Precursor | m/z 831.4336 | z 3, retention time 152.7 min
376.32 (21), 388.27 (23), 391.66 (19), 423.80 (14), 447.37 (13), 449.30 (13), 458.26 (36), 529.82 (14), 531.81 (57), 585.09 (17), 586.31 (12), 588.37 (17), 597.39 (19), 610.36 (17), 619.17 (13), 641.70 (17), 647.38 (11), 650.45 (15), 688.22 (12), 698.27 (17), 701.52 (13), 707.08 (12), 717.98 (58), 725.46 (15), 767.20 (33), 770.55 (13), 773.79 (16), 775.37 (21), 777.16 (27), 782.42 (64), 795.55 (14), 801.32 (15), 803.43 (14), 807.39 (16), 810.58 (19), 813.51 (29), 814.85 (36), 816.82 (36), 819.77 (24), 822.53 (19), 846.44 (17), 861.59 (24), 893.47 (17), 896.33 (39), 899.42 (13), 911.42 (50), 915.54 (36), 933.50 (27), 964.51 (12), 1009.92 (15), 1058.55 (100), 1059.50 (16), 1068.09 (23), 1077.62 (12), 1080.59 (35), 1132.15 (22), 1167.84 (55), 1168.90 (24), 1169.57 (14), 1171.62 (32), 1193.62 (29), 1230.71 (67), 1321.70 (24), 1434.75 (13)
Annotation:
m/z 376.32: y1
m/z 388.27: b2
m/z 529.82: y7^2
m/z 531.81: b9-H2O^2
m/z 588.37: b10-H2O^2
m/z 597.39: b10^2
m/z 610.36: y3
m/z 647.38: b5
m/z 650.45: y9^2
m/z 707.08: y10^2
m/z 717.98: b12^2
m/z 725.46: y4
m/z 775.37: b6
m/z 782.42: y5
m/z 846.44: b7
m/z 893.47: y6-H2O
m/z 911.42: y6
m/z 915.54: b8-H2O
m/z 933.50: b8
m/z 1058.55: y7
m/z 1059.50: y7 isotope
m/z 1080.59: b9
m/z 1171.62: y8
m/z 1193.62: b10
m/z 1321.70: b11
m/z 1434.75: b12
Candidate: (+229.16)-GTTGTQASFLQLFEGDD(-18.01)HK(+229.16)
Estimated probability: 75%
Other candidates: (+229.16)-GTTGTQASFLQLFEGD(-18.01)DHK(+229.16) (15%)
The doubt is over which residue is modified.
Taxon: Homo sapiens

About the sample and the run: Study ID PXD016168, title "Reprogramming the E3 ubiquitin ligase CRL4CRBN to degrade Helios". The sample was sourced from Homo sapiens. Conditions of this sample: run type: fraction series; strain: Jurkat; material: cells; health: T-cell acute lymphoblastic leukemia cell line; time: 4 hours; tmt channels: vehicle (DMSO) x3, ALV1 1 µM, ALV2 1 µM; fraction: 3. The protein sample was treated with trypsin for digestion. Instrument used: Orbitrap Fusion Lumos. Fragmentation used: CID. Fragment masses are of low resolution, good to about 0.5 m/z.